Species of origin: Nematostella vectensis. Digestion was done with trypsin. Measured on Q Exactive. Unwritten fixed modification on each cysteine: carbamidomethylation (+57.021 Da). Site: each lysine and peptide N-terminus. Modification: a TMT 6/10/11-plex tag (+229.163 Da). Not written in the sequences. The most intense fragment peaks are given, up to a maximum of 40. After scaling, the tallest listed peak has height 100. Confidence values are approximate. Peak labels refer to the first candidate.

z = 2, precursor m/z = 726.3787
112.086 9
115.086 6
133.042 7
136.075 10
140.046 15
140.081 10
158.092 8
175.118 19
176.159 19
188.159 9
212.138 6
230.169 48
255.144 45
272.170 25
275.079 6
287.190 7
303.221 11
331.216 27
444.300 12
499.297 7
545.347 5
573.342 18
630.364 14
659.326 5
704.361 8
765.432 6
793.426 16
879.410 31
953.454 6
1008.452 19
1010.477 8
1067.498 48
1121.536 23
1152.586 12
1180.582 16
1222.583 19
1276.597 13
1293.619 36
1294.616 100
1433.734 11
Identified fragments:
112.086	imm. R-NH3
133.042	imm. C(cam)
136.075	imm. Y
158.092	y(1)-NH3
175.118	y(1)
230.169	cleaved tag
255.144	y(2)-NH3
272.170	y(2)
275.079	CGG internal
303.221	a(1)
331.216	b(1)
444.300	b(2)
499.297	y(5)
545.347	a(3)
573.342	b(3)
630.364	b(4)
659.326	y(6)
765.432	a(5)
793.426	b(5)
879.410	y(8)
953.454	b(6)
1008.452	y(9)
1010.477	b(7)
1067.498	b(8)
1121.536	y(10)
1152.586	a(9)
1180.582	b(9)
Peptide matches: {"TLEGYCGGIPR": "confident"}
Theoretical neutral mass: 1450.7441 Da; Intensity explained: 64%; Cleavages seen: 10 of 10; Neutral mass: 1450.743 Da; Order taken from the database: none